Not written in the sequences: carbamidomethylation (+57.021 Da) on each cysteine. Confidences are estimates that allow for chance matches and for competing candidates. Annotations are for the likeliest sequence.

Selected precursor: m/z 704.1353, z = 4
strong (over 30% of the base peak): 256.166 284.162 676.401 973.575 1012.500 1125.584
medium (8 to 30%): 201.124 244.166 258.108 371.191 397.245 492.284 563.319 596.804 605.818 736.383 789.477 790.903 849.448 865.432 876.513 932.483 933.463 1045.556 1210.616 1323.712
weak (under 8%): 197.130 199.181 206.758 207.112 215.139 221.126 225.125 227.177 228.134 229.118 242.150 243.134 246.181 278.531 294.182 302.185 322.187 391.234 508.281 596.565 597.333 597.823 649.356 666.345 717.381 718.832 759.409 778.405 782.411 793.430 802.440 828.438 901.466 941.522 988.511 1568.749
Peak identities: 197.130 is int TL-H2O | 199.181 is int LL-CO | 201.124 is int SI | 215.139 is int TL | 225.125 is int LE-H2O | 227.177 is int LL | 242.150 is int LQ | 243.134 is int LE | 244.166 is y2 | 258.108 is int QE | 371.191 is int LQE | 391.234 is y3 | 492.284 is y4 | 563.319 is y5 | 596.804 is b11-H2O 2+ | 605.818 is b11 2+ | 649.356 is b6 | 676.401 is y6 | 717.381 is b13-H2O 2+ | 778.405 is b7 | 789.477 is y7 | 790.903 is b14 2+ | 849.448 is b8 | 876.513 is y8 | 932.483 is b9-H2O | 973.575 is y9 | 1045.556 is b10-H2O | 1210.616 is b11 | 1323.712 is b12
Peptide call: ADVHLLEATLM[Oxidation]LQELFPSILATFPK (99%)
Modified residues: oxidation on M11
Calculated monoisotopic mass: 2812.5085 Da
Precursor mass error: +1.3 ppm
Intensity explained: 49%
Cleavages seen: 14 of 24
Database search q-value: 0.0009

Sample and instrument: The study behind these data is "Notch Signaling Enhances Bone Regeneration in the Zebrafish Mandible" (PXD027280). Derived from Danio rerio. The sample: material: regenerating mandible tissue. Peptides were generated by digestion with trypsin. Instrument of acquisition: Q Exactive HF. Fragments with a clear isotope pattern were recalculated as singly charged ions.